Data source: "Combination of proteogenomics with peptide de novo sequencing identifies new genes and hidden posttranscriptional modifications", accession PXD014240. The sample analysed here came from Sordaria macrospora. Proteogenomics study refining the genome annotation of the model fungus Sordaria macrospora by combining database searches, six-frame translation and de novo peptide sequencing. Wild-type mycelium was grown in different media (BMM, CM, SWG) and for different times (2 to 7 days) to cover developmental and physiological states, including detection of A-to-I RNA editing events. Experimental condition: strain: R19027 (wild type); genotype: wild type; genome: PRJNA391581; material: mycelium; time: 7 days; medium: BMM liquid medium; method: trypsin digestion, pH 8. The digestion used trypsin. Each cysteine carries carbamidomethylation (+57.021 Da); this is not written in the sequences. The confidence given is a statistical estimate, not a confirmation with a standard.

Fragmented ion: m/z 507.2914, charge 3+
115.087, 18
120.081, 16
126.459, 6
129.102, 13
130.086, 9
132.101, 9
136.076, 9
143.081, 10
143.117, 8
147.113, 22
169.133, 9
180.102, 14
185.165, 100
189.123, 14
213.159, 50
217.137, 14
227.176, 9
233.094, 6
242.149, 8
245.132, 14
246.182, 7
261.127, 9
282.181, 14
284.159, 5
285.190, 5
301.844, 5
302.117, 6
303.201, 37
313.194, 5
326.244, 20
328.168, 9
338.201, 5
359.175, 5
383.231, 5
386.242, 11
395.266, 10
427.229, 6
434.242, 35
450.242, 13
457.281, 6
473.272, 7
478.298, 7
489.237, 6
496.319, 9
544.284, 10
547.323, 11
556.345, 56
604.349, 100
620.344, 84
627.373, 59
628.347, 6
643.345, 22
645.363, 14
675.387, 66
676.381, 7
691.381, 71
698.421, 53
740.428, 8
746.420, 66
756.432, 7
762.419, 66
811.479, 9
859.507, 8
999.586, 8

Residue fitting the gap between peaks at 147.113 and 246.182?
That is a gap of 99.069, so it matches valine (V) (residue mass 99.068).

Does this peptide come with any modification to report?
Yes, the following: oxidation on M4.

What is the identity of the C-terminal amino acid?
That is lysine (K).

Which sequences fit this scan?
VILM[Oxidation]TSIAAGLMGVK, probability 0.98

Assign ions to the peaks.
{"y(1)": 147.113, "y(2)": 246.182, "y(3)": 303.201, "y(4)": 434.242, "y(5)": 547.323, "y(6)": 604.349, "y(7)": 675.387, "y(7)²⁺": 338.201, "y(8)": 746.420, "y(9)": 859.507, "b(2)": 213.159, "b(3)": 326.244, "b(4)": 473.272, "y(1)-H2O": 129.102, "y(1)-NH3": 130.086, "y(3)-H2O": 285.190, "b(6)-H2O": 643.345, "b(7)-H2O": 756.432, "a(2)": 185.165, "internal-AA-CO": 115.087, "internal-AA": 143.081, "internal-LM-CO": 217.137, "internal-IL": 227.176, "internal-AGL": 242.149, "internal-LM": 245.132, "internal-LM[Oxidation]": 261.127, "internal-GLMG": 359.175}

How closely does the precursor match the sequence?
The mass error is +0.7 ppm, as the calculated m/z is 507.2911.